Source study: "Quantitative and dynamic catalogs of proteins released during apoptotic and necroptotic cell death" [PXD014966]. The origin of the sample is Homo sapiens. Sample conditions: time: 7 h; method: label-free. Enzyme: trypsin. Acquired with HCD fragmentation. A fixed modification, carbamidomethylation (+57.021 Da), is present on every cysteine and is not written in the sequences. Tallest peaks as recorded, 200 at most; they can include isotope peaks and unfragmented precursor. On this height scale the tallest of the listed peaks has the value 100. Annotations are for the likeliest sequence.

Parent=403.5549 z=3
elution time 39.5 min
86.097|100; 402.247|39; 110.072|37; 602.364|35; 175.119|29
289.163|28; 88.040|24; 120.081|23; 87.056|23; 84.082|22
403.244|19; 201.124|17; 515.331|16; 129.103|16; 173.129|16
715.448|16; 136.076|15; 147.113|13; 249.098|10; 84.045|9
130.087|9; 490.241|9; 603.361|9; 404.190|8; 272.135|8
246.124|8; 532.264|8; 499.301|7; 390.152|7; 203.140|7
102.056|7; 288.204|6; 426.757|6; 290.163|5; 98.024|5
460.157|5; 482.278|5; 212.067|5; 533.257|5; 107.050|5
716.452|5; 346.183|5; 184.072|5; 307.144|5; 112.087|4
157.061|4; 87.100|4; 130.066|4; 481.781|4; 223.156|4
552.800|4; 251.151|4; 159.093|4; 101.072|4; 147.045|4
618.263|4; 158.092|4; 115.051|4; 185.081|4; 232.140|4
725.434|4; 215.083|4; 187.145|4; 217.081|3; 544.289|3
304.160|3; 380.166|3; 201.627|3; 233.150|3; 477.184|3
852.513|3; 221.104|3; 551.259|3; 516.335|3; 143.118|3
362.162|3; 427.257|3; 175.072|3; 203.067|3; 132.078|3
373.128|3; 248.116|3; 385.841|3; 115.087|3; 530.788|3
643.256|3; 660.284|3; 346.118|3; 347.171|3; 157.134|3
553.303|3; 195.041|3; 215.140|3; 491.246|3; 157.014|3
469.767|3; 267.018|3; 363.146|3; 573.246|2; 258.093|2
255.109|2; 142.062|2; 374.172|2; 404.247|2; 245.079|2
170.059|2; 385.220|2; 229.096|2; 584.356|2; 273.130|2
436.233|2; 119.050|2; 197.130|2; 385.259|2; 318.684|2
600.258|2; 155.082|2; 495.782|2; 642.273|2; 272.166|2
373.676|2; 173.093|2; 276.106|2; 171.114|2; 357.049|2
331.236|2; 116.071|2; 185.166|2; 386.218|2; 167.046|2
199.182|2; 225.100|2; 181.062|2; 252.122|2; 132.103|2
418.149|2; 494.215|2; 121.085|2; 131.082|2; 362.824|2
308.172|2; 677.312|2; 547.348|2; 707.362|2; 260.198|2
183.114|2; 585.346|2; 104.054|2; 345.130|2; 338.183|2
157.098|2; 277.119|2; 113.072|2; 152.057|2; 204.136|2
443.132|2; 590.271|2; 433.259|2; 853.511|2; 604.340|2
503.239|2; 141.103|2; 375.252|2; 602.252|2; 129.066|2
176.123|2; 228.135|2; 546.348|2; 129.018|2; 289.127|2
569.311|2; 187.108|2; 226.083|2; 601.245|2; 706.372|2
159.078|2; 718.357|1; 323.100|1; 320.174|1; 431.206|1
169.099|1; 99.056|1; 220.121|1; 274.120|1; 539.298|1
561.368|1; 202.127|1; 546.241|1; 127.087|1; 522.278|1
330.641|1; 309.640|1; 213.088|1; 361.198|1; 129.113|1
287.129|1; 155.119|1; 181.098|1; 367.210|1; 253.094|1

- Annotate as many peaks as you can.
  * 175.119 = y1
* 289.163 = y2
* 515.331 = y4
* 602.364 = y5
* 715.448 = y6
* 852.513 = y7
* 426.757 = y7^2
* 229.096 = b2
* 494.215 = b4
* 158.092 = y1-17
* 272.135 = y2-17
* 385.220 = y3-17
* 584.356 = y5-18
* 481.781 = y8-18^2
* 482.278 = y8-17^2
* 539.298 = y9-17^2
* 212.067 = b2-17
* 477.184 = b4-17
* 590.271 = b5-17
* 87.056 = a1
* 173.129 = internal IS-28
* 183.114 = internal IS-18
* 201.124 = internal IS
* 223.156 = internal HI-28
* 228.135 = internal LN
* 251.151 = internal HI
* 320.174 = internal HIS-18
* 338.183 = internal HIS
* 380.166 = internal NQH
* 84.045 = imm Q-17
* 86.097 = imm L/I
* 101.072 = imm Q
* 110.072 = imm H
* 112.087 = imm R-17
* 129.113 = imm R
* 87.100 = imm L/I M+1
* 176.123 = y1 M+1
* 202.127 = internal IS M+1
* 290.163 = y2 M+1
* 427.257 = y7^2 M+1
* 516.335 = y4 M+1
* 716.452 = y6 M+1
* 853.511 = y7 M+1

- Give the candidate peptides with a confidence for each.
  1. NNQHISLLNR (0.99)

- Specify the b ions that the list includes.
  b2 and b4.

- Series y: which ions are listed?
  y1, y2, y4, y5, y6 and y7.

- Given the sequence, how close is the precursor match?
  The calculated m/z is 403.5547, so the error is +0.6 ppm.